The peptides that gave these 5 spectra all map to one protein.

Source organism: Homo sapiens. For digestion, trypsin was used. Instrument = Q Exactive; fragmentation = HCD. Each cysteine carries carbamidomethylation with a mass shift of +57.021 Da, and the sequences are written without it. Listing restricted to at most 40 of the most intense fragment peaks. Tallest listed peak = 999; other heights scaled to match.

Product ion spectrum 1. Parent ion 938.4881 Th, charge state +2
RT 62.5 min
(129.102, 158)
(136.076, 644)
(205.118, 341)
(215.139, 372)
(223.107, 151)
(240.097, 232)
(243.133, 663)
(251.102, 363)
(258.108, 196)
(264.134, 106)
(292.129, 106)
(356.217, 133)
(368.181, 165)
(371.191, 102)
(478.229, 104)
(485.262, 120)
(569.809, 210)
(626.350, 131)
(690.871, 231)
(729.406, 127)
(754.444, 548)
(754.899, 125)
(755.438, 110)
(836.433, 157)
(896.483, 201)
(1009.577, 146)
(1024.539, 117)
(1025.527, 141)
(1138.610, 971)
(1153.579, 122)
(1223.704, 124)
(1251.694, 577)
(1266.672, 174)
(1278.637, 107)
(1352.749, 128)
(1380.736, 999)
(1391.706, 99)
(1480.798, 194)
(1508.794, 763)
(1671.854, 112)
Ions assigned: 205.118 [y2], 368.181 [y3], 1278.637 [y11], 1391.706 [y12], 243.133 [b2], 356.217 [b3], 485.262 [b4], 754.444 [b6], 1138.610 [b10], 569.809 [b10^2], 1251.694 [b11], 626.350 [b11^2], 1380.736 [b12], 690.871 [b12^2], 1508.794 [b13], 754.899 [b13^2], 1671.854 [b14], 836.433 [b14^2], 478.229 [y4-H2O], 215.139 [a2], 1223.704 [a11], 1352.749 [a12], 1480.798 [a13], 223.107 [int. YS-CO], 240.097 [int. EQ-H2O], 251.102 [int. YS], 258.108 [int. EQ], 264.134 [int. QY-CO], 292.129 [int. QY], 371.191 [int. IEQ], 136.076 [imm Y]
Candidate peptides:
  LELELRPTGEIEQYSV 99%

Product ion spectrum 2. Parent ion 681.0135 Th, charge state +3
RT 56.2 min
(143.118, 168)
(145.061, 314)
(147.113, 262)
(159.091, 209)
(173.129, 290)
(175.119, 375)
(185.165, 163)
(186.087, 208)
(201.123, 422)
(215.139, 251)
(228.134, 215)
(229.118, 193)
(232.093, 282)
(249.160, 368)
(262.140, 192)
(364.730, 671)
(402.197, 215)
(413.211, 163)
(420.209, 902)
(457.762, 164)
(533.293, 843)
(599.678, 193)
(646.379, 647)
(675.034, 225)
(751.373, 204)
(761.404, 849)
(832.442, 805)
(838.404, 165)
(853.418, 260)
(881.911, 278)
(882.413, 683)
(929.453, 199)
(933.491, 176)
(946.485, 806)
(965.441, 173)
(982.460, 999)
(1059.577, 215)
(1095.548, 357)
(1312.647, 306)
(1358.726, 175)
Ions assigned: 147.113 [y1], 262.140 [y2], 420.209 [y4], 533.293 [y5], 646.379 [y6], 761.404 [y7], 832.442 [y8], 946.485 [y9], 1059.577 [y10], 1358.726 [y13], 145.061 [b2], 232.093 [b3], 853.418 [b9], 982.460 [b10], 1095.548 [b11], 402.197 [y4-H2O], 929.453 [y9-NH3], 965.441 [b10-NH3], 173.129 [int. SL-CO], 186.087 [int. NA], 201.123 [int. SL], 228.134 [int. LN], 229.118 [int. DI]
Candidate peptides:
  SGSLNSHGLELNADILGTDK 99%

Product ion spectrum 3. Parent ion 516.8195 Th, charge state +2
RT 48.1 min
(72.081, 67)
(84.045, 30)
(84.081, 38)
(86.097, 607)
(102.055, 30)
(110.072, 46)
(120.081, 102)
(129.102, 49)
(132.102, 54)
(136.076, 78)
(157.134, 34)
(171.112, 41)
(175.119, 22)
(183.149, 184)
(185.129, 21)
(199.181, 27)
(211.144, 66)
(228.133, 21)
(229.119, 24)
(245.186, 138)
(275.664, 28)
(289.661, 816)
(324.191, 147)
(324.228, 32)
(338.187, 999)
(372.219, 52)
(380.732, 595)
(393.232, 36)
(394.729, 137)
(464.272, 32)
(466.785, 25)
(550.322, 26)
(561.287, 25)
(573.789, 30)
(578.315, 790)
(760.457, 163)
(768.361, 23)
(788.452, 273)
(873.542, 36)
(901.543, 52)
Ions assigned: 132.102 [y1], 245.186 [y2], 393.232 [b3], 464.272 [b4], 578.315 [b5], 289.661 [b5^2], 338.187 [b6^2], 788.452 [b7], 394.729 [b7^2], 901.543 [b8], 561.287 [b5-NH3], 550.322 [a5], 760.457 [a7], 873.542 [a8], 183.149 [int. PL-CO], 211.144 [int. PL], 324.228 [int. PLL], 72.081 [imm V], 86.097 [imm L/I], 110.072 [imm H]
Candidate peptides:
  RVHANPLLI 99%

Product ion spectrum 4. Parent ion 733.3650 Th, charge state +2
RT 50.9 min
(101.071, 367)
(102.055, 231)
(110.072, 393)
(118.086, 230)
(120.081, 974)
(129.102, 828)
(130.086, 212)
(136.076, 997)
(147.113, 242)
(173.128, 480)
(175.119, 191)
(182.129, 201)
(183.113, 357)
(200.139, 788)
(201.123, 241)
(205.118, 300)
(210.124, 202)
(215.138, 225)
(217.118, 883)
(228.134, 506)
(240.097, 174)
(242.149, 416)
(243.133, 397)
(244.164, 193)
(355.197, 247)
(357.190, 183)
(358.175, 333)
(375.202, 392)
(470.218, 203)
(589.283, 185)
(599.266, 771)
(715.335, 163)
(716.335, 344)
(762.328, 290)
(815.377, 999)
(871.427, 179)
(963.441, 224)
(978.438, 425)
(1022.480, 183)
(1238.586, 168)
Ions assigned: 217.118 [y2], 589.283 [y5], 815.377 [y7], 978.438 [y8], 1238.586 [y10], 228.134 [b2], 375.202 [b3], 102.055 [y1-H2O], 210.124 [b2-H2O], 357.190 [b3-H2O], 358.175 [b3-NH3], 101.071 [a1], 200.139 [a2], 355.197 [int. PEK], 599.266 [int. PEKDE], 120.081 [imm F], 136.076 [imm Y]
Candidate peptides:
  QVFLYPEKDEPT 99%

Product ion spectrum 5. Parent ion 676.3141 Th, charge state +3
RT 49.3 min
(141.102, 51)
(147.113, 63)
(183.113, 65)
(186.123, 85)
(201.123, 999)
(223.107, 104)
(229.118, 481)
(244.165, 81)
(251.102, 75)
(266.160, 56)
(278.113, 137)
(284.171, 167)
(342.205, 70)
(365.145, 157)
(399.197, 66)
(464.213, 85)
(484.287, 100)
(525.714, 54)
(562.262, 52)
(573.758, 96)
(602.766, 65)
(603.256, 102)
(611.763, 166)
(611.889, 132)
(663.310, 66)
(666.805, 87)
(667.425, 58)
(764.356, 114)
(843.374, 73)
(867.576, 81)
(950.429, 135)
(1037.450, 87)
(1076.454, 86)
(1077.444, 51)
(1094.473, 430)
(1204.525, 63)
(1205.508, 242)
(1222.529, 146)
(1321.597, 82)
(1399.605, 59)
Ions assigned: 147.113 [y1], 284.171 [y2], 399.197 [y3], 562.262 [y4], 663.310 [y5], 764.356 [y6], 950.429 [y8], 1037.450 [y9], 1094.473 [y10], 1222.529 [y11], 611.763 [y11^2], 1321.597 [y12], 843.374 [y15^2], 229.118 [b2], 342.205 [b3], 266.160 [y2-H2O], 1076.454 [y10-H2O], 1077.444 [y10-NH3], 1204.525 [y11-H2O], 1205.508 [y11-NH3], 602.766 [y11-H2O^2], 603.256 [y11-NH3^2], 201.123 [a2], 223.107 [int. SY-CO], 251.102 [int. SY], 278.113 [int. YN], 365.145 [int. SYN], 464.213 [int. SYNV]
Candidate peptides:
  DLLSYNVQGSGETTYDHK 99%

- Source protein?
  Apolipoprotein B-100 (APOB, P04114).